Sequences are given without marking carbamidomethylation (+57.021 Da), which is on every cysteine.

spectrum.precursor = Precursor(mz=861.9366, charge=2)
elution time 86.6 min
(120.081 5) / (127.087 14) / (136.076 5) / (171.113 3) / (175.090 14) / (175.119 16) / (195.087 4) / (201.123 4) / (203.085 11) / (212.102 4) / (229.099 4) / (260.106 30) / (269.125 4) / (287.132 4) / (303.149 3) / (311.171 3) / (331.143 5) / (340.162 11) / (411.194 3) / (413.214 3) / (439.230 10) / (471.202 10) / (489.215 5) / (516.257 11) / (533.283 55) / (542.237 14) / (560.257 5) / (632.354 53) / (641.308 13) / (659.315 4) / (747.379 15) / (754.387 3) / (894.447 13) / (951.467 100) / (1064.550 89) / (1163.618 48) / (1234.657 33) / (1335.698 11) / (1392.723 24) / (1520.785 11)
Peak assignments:
120.081	immonium F
171.113	int(AV)
175.090	a2
175.119	y1
203.085	b2
260.106	b3
287.132	int(GAGT)
303.149	a4
331.143	b4
471.202	b6-18
489.215	b6
516.257	y4-17
533.283	y4
542.237	b7-18
632.354	y5
641.308	b8-18
659.315	b8
747.379	y6
754.387	b9-18
894.447	y7
951.467	y8
1064.550	y9
1163.618	y10
1234.657	y11
1335.698	y12
1392.723	y13
1520.785	y15
Best match: AMGAGTAVIGFDVPFNR (prob. 99%)
Modifications: none | Chemical formula: C77H119N21O22S | Theoretical neutral mass: 1721.8559 Da | Precursor error: +1.6 ppm | Intensity explained: 89% | Bond coverage: 13 of 16 | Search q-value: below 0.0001 | Neutral mass: 1721.859 Da

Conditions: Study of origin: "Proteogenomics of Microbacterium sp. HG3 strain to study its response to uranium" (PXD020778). This one is from Microbacterium sp. Conditions of this sample: strain: HG3. Enzymatic digestion was performed using trypsin. The instrument used was Q Exactive HF.